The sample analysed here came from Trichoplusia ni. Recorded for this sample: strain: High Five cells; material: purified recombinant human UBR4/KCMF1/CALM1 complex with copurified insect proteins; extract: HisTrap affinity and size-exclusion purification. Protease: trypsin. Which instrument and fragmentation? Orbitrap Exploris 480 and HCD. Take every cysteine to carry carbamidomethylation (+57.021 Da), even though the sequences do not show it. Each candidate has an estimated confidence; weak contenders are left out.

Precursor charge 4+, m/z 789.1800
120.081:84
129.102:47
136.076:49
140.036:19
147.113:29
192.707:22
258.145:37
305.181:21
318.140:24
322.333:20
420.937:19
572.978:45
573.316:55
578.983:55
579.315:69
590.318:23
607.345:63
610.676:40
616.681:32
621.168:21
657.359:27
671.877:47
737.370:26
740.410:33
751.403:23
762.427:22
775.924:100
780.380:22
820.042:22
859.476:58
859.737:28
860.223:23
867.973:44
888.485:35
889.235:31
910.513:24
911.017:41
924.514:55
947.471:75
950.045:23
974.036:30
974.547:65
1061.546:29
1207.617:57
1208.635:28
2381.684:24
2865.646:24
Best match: LVRELFRVAEEHAPSIVFIDEIDAVGTK
Certainty: fairly confident, 90%
Alternative assignments: n/a
Mods: none | Chemical formula: C143H229N37O43 | Intensity explained: 50% | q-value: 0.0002 | Neutral mass: 3152.691 Da | Order not shown by the fragments: L1-E10, P14-S15, F18-I19, D20-I22, D23-V25, G26-T27
Labelled peaks: 120.081 imm(F), 129.102 y1-H2O, 147.113 y1, 258.145 internal VGT, 305.181 y3, 578.983 b15+++, 579.315 b15+++ iso1, 590.318 y6, 607.345 b10++, 616.681 b16+++, 671.877 b11++, 740.410 b12++, 775.924 b13++, 867.973 b15++, 924.514 b16++, 947.471 y9, 974.036 b17++, 1207.617 y11